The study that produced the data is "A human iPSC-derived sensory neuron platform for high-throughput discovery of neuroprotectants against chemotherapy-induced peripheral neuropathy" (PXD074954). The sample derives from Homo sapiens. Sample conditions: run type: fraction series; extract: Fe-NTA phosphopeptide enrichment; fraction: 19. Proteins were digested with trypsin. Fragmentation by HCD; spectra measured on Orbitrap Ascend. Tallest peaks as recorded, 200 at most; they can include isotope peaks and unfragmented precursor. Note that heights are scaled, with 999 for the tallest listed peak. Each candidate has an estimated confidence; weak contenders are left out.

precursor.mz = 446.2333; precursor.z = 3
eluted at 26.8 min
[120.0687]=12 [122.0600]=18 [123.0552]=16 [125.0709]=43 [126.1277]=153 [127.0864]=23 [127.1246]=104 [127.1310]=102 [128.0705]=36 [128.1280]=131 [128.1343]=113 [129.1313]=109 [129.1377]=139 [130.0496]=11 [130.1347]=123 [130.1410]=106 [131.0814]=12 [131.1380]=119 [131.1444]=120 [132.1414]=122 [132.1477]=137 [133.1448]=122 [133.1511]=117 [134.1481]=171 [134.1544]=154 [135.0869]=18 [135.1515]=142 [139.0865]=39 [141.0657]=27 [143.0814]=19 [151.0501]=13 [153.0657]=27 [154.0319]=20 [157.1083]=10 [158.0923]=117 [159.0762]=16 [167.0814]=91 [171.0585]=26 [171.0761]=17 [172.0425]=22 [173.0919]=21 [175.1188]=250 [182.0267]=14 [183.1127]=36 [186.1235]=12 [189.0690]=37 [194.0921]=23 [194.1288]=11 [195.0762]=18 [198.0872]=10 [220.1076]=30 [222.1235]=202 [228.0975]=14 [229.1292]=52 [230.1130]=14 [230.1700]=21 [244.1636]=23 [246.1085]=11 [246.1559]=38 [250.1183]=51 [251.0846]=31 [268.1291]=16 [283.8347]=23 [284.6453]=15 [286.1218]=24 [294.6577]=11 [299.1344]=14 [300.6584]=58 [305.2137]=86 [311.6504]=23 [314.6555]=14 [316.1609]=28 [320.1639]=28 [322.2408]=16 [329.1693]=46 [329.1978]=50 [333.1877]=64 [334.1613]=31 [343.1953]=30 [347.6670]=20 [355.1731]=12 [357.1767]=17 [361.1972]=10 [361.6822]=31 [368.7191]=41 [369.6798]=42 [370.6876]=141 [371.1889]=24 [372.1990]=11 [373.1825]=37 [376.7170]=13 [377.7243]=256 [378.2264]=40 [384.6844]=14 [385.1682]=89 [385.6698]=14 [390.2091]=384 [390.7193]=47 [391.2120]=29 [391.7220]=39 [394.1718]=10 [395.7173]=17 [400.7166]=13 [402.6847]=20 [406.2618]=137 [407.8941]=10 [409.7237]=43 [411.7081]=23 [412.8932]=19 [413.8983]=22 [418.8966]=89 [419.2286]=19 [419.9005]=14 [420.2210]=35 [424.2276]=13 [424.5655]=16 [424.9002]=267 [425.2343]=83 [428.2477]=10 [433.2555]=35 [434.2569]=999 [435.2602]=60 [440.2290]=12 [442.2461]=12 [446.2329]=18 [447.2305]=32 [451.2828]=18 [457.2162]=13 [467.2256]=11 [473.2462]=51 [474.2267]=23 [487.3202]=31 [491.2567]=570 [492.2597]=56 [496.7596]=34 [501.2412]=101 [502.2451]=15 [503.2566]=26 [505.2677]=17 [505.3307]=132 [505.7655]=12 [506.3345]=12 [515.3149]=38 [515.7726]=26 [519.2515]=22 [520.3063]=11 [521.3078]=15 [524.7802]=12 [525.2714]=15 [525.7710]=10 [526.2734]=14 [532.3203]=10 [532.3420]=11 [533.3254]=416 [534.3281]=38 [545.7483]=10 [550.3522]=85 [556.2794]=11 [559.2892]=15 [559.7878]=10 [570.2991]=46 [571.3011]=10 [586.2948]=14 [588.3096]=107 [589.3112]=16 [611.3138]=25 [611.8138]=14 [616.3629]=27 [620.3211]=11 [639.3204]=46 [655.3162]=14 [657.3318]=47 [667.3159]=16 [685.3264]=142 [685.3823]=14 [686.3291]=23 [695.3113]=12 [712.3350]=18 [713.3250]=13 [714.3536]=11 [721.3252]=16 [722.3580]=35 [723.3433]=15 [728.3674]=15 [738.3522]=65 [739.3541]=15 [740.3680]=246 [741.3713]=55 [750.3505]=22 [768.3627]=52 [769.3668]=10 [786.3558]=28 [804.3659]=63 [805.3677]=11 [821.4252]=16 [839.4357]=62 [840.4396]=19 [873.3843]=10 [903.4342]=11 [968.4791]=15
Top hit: (+304.21)-EVM(+15.99)S(-18.01)PTGSAR
Confidence in the match: 0.90
Modified residues: a TMTpro tag on the N-terminus, oxidation on M3 and dehydration on S4
Molecular formula: C49[13C]7H94N14[15N]2O19S
Error: +0.2 ppm
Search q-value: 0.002
Residues the ladder does not order: none
Identified fragments:
434.2569 → b(1)
491.2567 → y(5)
533.3254 → b(2)
390.2091 → y(4)
424.9002 → p-CH4SO^3+
175.1188 → y(1)
740.3680 → y(8)-CH4SO
134.1481 → reporter
134.1544 → reporter
126.1277 → reporter
135.1515 → reporter
370.6876 → y(8)-CH4SO^2+
129.1377 → reporter
132.1477 → reporter
406.2618 → a(1)
505.3307 → a(2)
128.1280 → reporter
130.1347 → reporter
132.1414 → reporter
133.1448 → reporter
131.1444 → reporter
131.1380 → reporter
158.0923 → y(1)-NH3
133.1511 → reporter
128.1343 → reporter
129.1313 → reporter
588.3096 → y(6)
130.1410 → reporter
127.1246 → reporter
127.1310 → reporter
167.0814 → int(S(-18.01)P)
305.2137 → whole tag
425.2343 → p-CH4SO^3+ isotope
333.1877 → y(3)
804.3659 → y(8)
839.4357 → y(9)-CH4SO
435.2602 → b(1) isotope
492.2597 → y(5) isotope
741.3713 → y(8)-CH4SO isotope
229.1292 → y(2)-NH3
473.2462 → y(5)-H2O
250.1183 → int(S(-18.01)PT-H2O)
657.3318 → y(7)
639.3204 → y(7)-H2O
570.2991 → y(6)-H2O
329.1693 → y(7)^2+
139.0865 → int(S(-18.01)P-CO)
534.3281 → b(2) isotope
515.3149 → b(2)-H2O
246.1559 → y(2)
373.1825 → y(4)-NH3
391.2120 → y(4) isotope
320.1639 → y(7)-H2O^2+
316.1609 → y(3)-NH3
786.3558 → y(8)-H2O
141.0657 → int(TG-H2O)
616.3629 → b(3)-CH4SO
371.1889 → y(8)-CH4SO^2+ isotope
474.2267 → y(5)-NH3
402.6847 → y(8)^2+
840.4396 → y(9)-CH4SO isotope
446.2329 → p^3+
268.1291 → int(S(-18.01)PT)
589.3112 → y(6) isotope
159.0762 → int(TG)
228.0975 → int(TGS-H2O)
685.3823 → b(4)-CH4SO
131.0814 → int(TG-CO)
506.3345 → a(2) isotope
440.2290 → p-H2O^3+
294.6577 → y(6)^2+
372.1990 → y(4)-H2O
903.4342 → y(9)
805.3677 → y(8) isotope
246.1085 → int(TGS)
394.1718 → y(8)-NH3^2+
157.1083 → y(1)-H2O
571.3011 → y(6)-H2O isotope